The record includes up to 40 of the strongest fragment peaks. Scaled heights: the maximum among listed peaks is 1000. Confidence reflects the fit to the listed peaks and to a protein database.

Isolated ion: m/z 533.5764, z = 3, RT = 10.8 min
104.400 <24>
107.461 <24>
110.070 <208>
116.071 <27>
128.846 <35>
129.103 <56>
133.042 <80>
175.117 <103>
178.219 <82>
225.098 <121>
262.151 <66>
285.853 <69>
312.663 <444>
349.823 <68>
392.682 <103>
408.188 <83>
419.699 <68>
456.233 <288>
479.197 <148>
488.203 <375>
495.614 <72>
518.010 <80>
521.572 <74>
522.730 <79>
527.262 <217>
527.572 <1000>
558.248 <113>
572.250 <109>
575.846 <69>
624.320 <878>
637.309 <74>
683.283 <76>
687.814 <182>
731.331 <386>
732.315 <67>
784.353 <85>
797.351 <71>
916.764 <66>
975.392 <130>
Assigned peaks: 110.07 immonium H, 133.04 immonium C(cam), 175.12 y1, 225.10 b2, 312.66 y6++, 392.68 y7++, 408.19 b7++, 456.23 y4, 479.20 b8-H2O++, 488.20 b8++, 527.26 y5, 527.57 prec-H2O+++, 572.25 b10++, 624.32 y6, 687.81 y12++, 731.33 y13++, 784.35 y7, 797.35 b7-H2O, 975.39 b8
Best hit: HSFKGEEC(cam)PAGSHR (confidence 99%)
Theoretical neutral mass: 1597.7056 Da
Explained intensity: 80%
Backbone bonds with an ion: 7 of 13
Measured neutral mass: 1597.707 Da

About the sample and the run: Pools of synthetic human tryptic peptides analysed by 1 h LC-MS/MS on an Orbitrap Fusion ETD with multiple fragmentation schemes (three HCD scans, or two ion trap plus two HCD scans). Sample conditions: run type: standard. Tandem mass spectra were obtained by HCD. These are synthetic peptides, not a digest.